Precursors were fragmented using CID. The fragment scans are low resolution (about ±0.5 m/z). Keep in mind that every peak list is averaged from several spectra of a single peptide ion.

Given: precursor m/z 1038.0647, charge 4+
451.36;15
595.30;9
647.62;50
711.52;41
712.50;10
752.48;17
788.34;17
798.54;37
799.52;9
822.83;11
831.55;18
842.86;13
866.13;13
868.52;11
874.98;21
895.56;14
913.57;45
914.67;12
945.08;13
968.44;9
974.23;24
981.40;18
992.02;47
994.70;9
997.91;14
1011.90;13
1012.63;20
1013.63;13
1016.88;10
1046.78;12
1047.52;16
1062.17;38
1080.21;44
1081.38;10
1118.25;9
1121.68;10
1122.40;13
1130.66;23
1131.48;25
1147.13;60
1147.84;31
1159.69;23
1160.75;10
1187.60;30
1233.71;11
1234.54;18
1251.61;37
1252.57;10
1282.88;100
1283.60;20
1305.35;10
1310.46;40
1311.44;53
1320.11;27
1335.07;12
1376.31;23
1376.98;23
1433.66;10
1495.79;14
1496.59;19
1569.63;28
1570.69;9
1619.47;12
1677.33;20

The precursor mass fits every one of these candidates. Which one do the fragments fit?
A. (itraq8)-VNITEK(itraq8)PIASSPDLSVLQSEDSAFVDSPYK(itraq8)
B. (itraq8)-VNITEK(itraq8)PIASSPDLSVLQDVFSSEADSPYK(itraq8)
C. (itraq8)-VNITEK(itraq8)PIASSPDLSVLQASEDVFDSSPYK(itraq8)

It is A, (itraq8)-VNITEK(itraq8)PIASSPDLSVLQSEDSAFVDSPYK(itraq8). Matched b and y ions by option: 20 for A, 16 for B and 16 for C.

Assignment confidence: 99%
Explained peaks: 451.36 y1, 647.62 b6^2+, 711.52 y3, 712.50 y3 isotope, 752.48 b8^2+, 788.34 b9^2+, 798.54 y4, 799.52 y4 isotope, 831.55 b10^2+, 895.56 y5-H2O, 913.57 y5, 914.67 y5 isotope, 981.40 b13^2+, 1012.63 y6, 1013.63 y6 isotope, 1121.68 b16-H2O^2+, 1130.66 b16^2+, 1159.69 y7, 1160.75 y7 isotope, 1187.60 b17^2+, 1251.61 b18^2+, 1495.79 b23^2+, 1569.63 b24^2+